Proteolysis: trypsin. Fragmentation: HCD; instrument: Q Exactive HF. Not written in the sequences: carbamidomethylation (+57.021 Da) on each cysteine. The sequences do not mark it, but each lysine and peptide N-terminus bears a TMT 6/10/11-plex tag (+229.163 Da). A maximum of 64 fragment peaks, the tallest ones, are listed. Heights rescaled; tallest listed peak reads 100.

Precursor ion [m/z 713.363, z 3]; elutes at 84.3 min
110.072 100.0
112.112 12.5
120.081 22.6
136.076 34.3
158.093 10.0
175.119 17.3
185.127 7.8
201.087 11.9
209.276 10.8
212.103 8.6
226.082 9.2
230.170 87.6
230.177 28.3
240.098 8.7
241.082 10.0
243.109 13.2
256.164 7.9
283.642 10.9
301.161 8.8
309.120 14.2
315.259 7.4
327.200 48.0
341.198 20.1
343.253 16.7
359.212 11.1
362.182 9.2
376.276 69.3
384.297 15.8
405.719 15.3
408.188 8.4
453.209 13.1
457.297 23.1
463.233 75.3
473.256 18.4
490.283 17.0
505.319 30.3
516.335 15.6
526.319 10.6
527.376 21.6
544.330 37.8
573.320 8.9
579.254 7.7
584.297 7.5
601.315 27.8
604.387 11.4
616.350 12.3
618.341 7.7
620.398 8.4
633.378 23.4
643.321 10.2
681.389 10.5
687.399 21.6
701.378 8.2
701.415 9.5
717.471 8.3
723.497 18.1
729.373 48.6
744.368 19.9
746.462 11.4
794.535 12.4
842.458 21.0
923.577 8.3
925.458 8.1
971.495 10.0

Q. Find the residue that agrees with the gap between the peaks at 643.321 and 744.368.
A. Gap of 101.047 observed, consistent with residue mass 101.048 for threonine (T).

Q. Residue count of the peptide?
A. Number of residues: 16.

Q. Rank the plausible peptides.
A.
1. INSHEDLENLTTYGFR [99%]

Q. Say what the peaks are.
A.
175.119 y1
643.321 y5
744.368 y6
971.495 y8
343.253 b1
457.297 b2
544.330 b3
681.389 b4
341.198 b4++
405.719 b5++
925.458 b6
463.233 b6++
584.297 b8++
158.093 y1-NH3
362.182 y3-NH3
526.319 b3-H2O
315.259 a1
516.335 a3
110.072 H immonium
120.081 F immonium
136.076 Y immonium
230.170 whole tag

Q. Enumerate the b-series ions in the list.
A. b1, b2, b3, b4, b5, b6 and b8.

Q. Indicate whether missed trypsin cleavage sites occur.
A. Zero.